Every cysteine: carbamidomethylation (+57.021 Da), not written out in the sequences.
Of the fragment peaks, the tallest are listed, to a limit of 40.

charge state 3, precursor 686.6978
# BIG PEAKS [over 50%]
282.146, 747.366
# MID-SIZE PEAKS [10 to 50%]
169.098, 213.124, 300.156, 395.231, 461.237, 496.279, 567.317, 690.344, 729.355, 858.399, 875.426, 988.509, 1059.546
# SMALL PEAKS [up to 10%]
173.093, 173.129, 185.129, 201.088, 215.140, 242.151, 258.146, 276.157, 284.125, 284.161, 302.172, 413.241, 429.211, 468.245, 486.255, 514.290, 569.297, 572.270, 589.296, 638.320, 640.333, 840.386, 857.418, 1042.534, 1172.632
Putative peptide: [+42.0106]-AVSLTAAETLALQGTQGQEK
Confidence in the match: 0.99
Modified residues: acetylation on the N-terminus
Calculated mass: 2057.0641 Da
Bond coverage: 13 of 19
From protein: Zinc finger protein 232 (ZNF232, Q9UNY5)
Residues: 29-48
Species: Homo sapiens
Observed mass: 2057.072 Da
Marked peaks: b3-H2O+ at 282.146, y7+ at 747.366, b2+ at 213.124, y8-NH3+ at 858.399, b4-H2O+ at 395.231, y4+ at 461.237, y10+ at 1059.546, y9+ at 988.509, b3+ at 300.156, b5-H2O+ at 496.279, b6-H2O+ at 567.317, y6+ at 690.344, y8+ at 875.426, y7-H2O+ at 729.355, y5-NH3+ at 572.270, int(SLT-H2O) at 284.161, y2-H2O+ at 258.146, y8-H2O++ at 429.211, b5+ at 514.290, y8-H2O+ at 857.418, int(LT) at 215.140, int(SLT) at 302.172, a2+ at 185.129, y5+ at 589.296, y2+ at 276.157, int(TA) at 173.093, int(AE) at 201.088, b4+ at 413.241, y11+ at 1172.632, int(LQ) at 242.151

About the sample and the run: Origin (species): Homo sapiens. Fragmentation method: HCD.